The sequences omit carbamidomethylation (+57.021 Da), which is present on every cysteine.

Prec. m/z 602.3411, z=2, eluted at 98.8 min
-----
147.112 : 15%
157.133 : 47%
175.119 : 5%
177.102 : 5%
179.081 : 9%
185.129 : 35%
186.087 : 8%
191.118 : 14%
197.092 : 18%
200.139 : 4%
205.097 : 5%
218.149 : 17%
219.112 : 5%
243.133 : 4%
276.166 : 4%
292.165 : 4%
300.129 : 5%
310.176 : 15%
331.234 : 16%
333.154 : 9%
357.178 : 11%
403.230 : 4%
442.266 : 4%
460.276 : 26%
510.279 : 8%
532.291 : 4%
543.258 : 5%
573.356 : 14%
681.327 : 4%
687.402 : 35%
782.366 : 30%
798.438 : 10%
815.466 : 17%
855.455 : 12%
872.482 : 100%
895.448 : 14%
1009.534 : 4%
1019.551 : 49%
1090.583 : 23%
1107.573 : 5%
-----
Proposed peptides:
1. LAFGQNIELAK (secure)
Modified residues: none; Chemical formula: C55H90N14O16; Precursor error: +1.4 ppm; Share of listed intensity explained: 80%; Source protein: Mechanosensitive ion channel MscS domain-containing protein (B9G79_08825, A0A1Z3N862); Residues: 256-266; Species: Bdellovibrio bacteriovorus; Measured neutral mass: 1202.668 Da; Order taken from the database: none
Peak labels: 147.11 [y1]; 218.15 [y2]; 331.23 [y3]; 460.28 [y4]; 573.36 [y5]; 687.40 [y6]; 815.47 [y7]; 872.48 [y8]; 1019.55 [y9]; 510.28 [y9^2]; 1090.58 [y10]; 185.13 [b2]; 200.14 [y2-18]; 442.27 [y4-18]; 798.44 [y7-17]; 855.46 [y8-17]; 157.13 [a2]; 177.10 [internal-FG-28]; 186.09 [internal-GQ]; 191.12 [internal-AF-28]; 205.10 [internal-FG]; 219.11 [internal-AF]; 243.13 [internal-IE]; 300.13 [internal-GQN]; 333.15 [internal-FGQ]; 357.18 [internal-NIE]

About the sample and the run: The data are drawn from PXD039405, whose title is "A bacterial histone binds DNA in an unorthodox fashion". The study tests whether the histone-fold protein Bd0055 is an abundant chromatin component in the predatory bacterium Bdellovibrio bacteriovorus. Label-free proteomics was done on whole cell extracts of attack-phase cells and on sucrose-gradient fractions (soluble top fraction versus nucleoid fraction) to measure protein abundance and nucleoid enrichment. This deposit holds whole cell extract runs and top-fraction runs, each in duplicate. Conditions of this sample: organism: Bdellovibrio bacteriovorus; material: cells; extract: whole cell extract; method: Q Exactive, HCD, 120 min gradient. Enzymatic digestion was performed using trypsin. Fragmentation type: HCD.